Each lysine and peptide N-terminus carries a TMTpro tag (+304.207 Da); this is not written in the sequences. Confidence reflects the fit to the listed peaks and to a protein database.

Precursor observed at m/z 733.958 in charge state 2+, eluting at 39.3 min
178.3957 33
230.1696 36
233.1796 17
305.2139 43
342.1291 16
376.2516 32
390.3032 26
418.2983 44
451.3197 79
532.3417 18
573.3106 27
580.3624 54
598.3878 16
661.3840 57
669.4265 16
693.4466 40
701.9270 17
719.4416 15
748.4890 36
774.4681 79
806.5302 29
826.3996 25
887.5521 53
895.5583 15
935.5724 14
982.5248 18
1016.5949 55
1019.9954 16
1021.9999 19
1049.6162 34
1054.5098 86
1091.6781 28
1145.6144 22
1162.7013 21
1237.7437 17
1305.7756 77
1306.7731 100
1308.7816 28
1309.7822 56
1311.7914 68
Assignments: 451.32 [y1 +K], 580.36 [y2 +E], 693.45 [y3 +I], 806.53 [y4 +L], 935.57 [y5 +E], 1049.62 [y6 +N], 418.30 [b1 +L], 532.34 [b2 +N], 661.38 [b3 +E], 774.47 [b4 +L], 887.55 [b5 +I], 1016.59 [b6 +E], 390.30 [a1], 305.21 [intact tag]
Assignment: LNELIEK, probability 0.99
Share of listed intensity explained: 42%
Bond coverage: 6 of 6
Observed mass: 1465.901 Da

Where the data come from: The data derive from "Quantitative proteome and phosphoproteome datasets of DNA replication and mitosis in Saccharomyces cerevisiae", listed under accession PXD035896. The sample originates from Saccharomyces cerevisiae. The study profiles proteome and phosphoproteome changes during S-phase progression and mitotic arrest in budding yeast. Triplicate cultures were synchronized in G1 with alpha factor and released into fresh medium (harvested at 30 and 40 min, early and late S-phase) or into nocodazole (harvested at 90 min, mitotic arrest). Samples were multiplexed with TMT isobaric tags. Conditions of this sample: strain: W303; material: cells; genotype: wild type; medium: YEPD (yeast extract, peptone, glucose); method: TMT isobaric labelling. The peptides result from digestion with trypsin. The spectra were recorded with HCD fragmentation.